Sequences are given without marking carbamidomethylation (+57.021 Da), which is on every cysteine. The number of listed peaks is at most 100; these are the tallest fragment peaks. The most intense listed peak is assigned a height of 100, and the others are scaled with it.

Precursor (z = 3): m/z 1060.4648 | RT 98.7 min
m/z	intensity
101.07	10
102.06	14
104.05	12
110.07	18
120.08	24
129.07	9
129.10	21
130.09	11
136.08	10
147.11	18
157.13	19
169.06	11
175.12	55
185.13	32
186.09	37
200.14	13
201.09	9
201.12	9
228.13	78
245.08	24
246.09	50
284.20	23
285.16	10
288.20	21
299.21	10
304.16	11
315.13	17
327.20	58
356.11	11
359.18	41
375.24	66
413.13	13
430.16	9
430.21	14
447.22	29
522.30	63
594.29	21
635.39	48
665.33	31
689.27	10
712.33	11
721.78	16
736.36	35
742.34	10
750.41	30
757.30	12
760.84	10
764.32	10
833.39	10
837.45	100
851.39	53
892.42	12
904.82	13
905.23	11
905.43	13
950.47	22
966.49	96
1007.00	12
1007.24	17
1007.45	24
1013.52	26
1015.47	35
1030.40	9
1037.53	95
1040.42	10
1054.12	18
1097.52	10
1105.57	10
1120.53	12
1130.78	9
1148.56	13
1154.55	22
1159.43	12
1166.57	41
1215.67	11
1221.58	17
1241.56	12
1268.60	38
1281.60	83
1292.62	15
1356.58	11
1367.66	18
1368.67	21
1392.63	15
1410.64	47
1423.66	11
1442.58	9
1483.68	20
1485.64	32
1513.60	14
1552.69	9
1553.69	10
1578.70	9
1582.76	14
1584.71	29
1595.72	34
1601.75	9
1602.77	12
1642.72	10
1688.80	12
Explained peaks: y(1)+ 175.12 | y(2)+ 288.20 | y(3)+ 375.24 | y(4)+ 522.30 | y(5)+ 635.39 | y(6)+ 750.41 | y(7)+ 837.45 | y(8)+ 966.49 | y(9)+ 1037.53 | y(10)+ 1166.57 | y(11)+ 1281.60 | y(12)+ 1410.64 | y(14)+ 1595.72 | b(2)+ 228.13 | b(3)+ 327.20 | b(8)+ 1015.47 | b(10)+ 1241.56 | b(11)+ 1356.58 | b(12)+ 1485.64 | b(13)+ 1584.71 | y(10)-H2O+ 1148.56 | y(12)-H2O+ 1392.63 | y(13)-H2O++ 760.84 | y(14)-NH3+ 1578.70 | a(2)+ 200.14 | a(3)+ 299.21 | internal GQ 186.09 | internal EA 201.09 | internal SI 201.12 | internal ED 245.08 | internal VGQ 285.16 | internal GQE 315.13 | internal GQED 430.16 | imm(Q) 101.07 | imm(E) 102.06 | imm(H) 110.07 | imm(F) 120.08 | imm(Y) 136.08
Putative peptide: (+43.01)-ALVLDCHYPEDEVGQEDEAESDIFSIR - 90%
PTMs: carbamylation on the N-terminus
Molecular formula: C135H203N35O52S
Calculated monoisotopic mass: 3178.4037 Da
Error: -9.8 ppm
Protein match: Complement component 1 Q subcomponent-binding protein, mitochondrial (C1QBP, Q07021)
Organism: Homo sapiens

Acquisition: Species: Homo sapiens. Experimental condition: material: bladder tissue; method: LC-MS/MS, Q Exactive HF. Protein digestion was performed with trypsin. The fragments were produced by HCD.